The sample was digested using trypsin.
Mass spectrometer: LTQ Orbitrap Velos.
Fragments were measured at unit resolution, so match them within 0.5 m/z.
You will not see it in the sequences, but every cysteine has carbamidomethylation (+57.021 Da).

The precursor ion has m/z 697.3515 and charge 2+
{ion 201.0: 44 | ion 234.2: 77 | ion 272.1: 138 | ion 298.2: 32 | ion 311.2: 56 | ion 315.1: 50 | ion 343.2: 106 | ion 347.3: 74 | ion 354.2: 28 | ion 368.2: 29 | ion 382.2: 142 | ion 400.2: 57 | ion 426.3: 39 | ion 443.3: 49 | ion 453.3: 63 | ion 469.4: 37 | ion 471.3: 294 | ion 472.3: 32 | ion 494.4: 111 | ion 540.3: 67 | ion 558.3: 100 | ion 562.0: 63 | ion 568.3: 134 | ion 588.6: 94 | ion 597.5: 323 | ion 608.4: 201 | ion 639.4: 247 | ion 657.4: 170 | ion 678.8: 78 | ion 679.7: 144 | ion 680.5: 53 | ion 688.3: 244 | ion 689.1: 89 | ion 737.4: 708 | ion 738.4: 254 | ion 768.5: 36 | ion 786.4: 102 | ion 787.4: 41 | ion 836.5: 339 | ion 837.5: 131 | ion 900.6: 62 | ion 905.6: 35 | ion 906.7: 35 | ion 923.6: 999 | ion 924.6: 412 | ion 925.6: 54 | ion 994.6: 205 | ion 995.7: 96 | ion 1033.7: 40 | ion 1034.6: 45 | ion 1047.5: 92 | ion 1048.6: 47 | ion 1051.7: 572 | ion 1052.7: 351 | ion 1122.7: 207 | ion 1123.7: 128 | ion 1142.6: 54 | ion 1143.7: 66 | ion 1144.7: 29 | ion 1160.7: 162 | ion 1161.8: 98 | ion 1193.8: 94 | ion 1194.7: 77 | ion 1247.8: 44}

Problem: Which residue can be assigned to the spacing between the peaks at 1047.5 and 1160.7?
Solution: Observed 113.2, residue mass 113.1, matched to leucine or isoleucine (L/I).

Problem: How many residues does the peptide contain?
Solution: It contains 14 residues.

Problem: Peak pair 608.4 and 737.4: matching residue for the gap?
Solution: Gap 129.0: glutamate (E), residue mass 129.0.

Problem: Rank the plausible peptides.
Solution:
1. AEAAGASVENFLSK - almost certain

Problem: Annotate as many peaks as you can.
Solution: b2 (201.0), y2 (234.2), b3 (272.1), a4 (315.1), b4 (343.2), y3 (347.3), b5-H2O (382.2), b5 (400.2), a6 (443.3), b6-H2O (453.3), b6 (471.3), b6 isotope (472.3), y4 (494.4), b7-H2O (540.3), b7 (558.3), y11++ (562.0), y12++ (597.5), y5 (608.4), b8-H2O (639.4), b8 (657.4), precursor-H2O++ (688.3), y6 (737.4), y6 isotope (738.4), b9-H2O (768.5), b9 (786.4), b9 isotope (787.4), y7 (836.5), y7 isotope (837.5), b10 (900.6), y8-H2O (905.6), y8 (923.6), y8 isotope (924.6), y9 (994.6), y9 isotope (995.7), y10-H2O (1033.7), y10-NH3 (1034.6), b11 (1047.5), b11 isotope (1048.6), y10 (1051.7), y10 isotope (1052.7), y11 (1122.7), y11 isotope (1123.7), b12-H2O (1142.6), b12-NH3 (1143.7), b12-NH3 isotope (1144.7), b12 (1160.7), b12 isotope (1161.8), y12 (1193.8), y12 isotope (1194.7), b13 (1247.8)

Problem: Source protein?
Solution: NAD(P)-binding domain-containing protein (POPTR_009G037000, A0A2K1Z293, Populus trichocarpa), residues 402 to 415; the same sequence is also encoded elsewhere (other genes: 3).